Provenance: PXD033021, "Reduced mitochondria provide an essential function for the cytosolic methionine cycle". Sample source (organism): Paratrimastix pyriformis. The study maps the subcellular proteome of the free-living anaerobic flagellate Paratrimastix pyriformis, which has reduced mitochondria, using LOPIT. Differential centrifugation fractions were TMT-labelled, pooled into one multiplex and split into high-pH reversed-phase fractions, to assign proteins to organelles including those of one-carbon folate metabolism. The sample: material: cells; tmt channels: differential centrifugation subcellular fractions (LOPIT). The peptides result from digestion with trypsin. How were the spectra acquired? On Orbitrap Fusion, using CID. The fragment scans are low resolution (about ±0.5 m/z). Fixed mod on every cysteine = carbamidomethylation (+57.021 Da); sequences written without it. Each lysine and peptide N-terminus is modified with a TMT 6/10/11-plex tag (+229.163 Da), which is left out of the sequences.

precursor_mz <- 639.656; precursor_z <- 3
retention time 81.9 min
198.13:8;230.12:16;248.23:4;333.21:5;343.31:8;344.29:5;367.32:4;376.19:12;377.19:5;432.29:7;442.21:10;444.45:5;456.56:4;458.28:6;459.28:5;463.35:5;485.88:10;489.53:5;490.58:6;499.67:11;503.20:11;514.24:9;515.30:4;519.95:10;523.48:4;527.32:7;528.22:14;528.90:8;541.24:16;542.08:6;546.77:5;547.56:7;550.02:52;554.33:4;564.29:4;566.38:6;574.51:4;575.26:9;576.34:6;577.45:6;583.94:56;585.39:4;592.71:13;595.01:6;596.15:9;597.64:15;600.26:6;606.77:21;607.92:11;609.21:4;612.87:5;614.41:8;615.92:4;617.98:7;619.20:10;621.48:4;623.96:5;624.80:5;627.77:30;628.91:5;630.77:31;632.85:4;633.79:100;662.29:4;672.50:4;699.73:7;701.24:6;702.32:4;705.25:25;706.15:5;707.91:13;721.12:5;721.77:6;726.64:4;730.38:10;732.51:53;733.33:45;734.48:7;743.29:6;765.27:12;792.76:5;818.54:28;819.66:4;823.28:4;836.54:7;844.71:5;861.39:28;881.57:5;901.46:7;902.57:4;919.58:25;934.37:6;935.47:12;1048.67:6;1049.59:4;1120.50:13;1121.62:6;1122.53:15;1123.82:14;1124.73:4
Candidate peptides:
1) LDCDQHTLAMAVGTR [secure]
Mods: only the fixed ones
Theoretical neutral mass: 1915.9447 Da
Matched intensity: 41%
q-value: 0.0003
Source protein: Uncharacterized protein (PAPYR_9524, A0ABQ8U9R2)
Protein positions: 55-69
Observed mass: 1915.946 Da
Matched peaks:
| m/z | ion |
|---|---|
| 333.21 | y3 |
| 343.31 | b1 |
| 432.29 | y4 |
| 458.28 | b2 |
| 499.67 | b6^2+ |
| 503.20 | y5 |
| 528.90 | y10^2+ |
| 541.24 | b7-H2O^2+ |
| 550.02 | b7^2+ |
| 583.94 | y11-H2O^2+ |
| 592.71 | y11^2+ |
| 600.26 | b3-H2O |
| 606.77 | b8^2+ |
| 633.79 | precursor-H2O^3+ |
| 705.25 | y7 or a4 |
| 707.91 | b10^2+ |
| 730.38 | y13^2+ |
| 818.54 | y8 |
| 819.66 | y8 13C |
| 861.39 | b5 |
| 919.58 | y9 |